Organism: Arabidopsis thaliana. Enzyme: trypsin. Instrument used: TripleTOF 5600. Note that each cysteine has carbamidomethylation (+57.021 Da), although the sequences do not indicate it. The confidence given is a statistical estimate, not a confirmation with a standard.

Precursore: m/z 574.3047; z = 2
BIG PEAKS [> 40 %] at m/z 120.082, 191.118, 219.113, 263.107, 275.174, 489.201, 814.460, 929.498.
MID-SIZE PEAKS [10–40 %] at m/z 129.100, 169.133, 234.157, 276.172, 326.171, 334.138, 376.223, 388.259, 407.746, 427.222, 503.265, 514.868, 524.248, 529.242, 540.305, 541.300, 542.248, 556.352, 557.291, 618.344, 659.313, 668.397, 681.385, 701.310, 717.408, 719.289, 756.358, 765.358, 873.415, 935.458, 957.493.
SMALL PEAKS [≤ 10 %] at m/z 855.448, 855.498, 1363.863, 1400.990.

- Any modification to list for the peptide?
  No.

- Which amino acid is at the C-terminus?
  Glutamine, symbol Q.

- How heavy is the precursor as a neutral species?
  1146.595 Da = 2 × (m/z − 1.00728).

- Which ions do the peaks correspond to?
  275.174 is y2 | 388.259 is y3 | 618.344 is y5 | 717.408 is y6 | 814.460 is y7 | 929.498 is y8 | 219.113 is b2 | 334.138 is b3 | 659.313 is b6 | 191.118 is a2 | 326.171 is internal PVE | 427.222 is internal PVET | 540.305 is internal PVETI | 668.397 is internal PVETIK | 120.082 is F immonium

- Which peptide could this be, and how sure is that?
  AFDPVETIKQ
P(correct): 99%
Lower-ranked matches: none close

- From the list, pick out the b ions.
  b2, b3 and b6.